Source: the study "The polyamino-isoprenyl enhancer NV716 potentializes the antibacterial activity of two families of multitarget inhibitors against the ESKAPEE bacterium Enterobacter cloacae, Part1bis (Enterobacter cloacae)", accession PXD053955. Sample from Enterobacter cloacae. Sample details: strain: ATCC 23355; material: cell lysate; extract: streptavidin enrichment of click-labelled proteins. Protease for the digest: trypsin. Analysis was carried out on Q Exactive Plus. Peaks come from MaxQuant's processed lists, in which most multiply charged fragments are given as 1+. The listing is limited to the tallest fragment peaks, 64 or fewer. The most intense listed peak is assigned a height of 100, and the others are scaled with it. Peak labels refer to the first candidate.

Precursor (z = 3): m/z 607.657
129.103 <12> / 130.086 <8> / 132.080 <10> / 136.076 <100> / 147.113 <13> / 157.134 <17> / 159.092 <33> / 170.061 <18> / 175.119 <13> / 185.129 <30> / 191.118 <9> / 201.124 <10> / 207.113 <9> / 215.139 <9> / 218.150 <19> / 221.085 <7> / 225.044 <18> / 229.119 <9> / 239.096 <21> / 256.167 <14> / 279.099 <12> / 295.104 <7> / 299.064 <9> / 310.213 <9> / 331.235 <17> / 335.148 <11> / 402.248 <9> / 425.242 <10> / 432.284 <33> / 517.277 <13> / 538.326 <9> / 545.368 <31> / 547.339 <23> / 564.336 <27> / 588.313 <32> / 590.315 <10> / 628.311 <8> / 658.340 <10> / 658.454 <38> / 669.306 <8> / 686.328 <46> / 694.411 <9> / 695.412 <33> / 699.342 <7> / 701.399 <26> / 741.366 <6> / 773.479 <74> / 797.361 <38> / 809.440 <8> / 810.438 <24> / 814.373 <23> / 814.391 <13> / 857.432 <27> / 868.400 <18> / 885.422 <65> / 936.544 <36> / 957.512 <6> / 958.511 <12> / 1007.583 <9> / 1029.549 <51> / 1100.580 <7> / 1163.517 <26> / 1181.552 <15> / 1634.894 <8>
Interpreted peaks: y1 +K 147.113; y2 +A 218.150; y3 +L 331.235; y4 +T 432.284; y5 +L 545.368; y6 +L 658.454; y7 +D 773.479; y8 +Y 936.544; y9 +A 1007.583; y14 1634.894; b5 686.328; b6 +Q 814.391; b7 +A 885.422; b9 +YD 1163.517; y1-H2O 129.103; y1-NH3 130.086; y2-NH3 201.124; b5-NH3 669.306; b6-NH3 797.361; b7-NH3 868.400; a5 658.340; a7 857.432; internal LA-CO 157.134; internal LA 185.129; internal LT 215.139; internal VE 229.119; internal YD 279.099; immonium Y 136.076; immonium W 159.092
Match: WDRVEQAYDLLTLAK
Estimated confidence: high, 99%
Matched intensity: 59%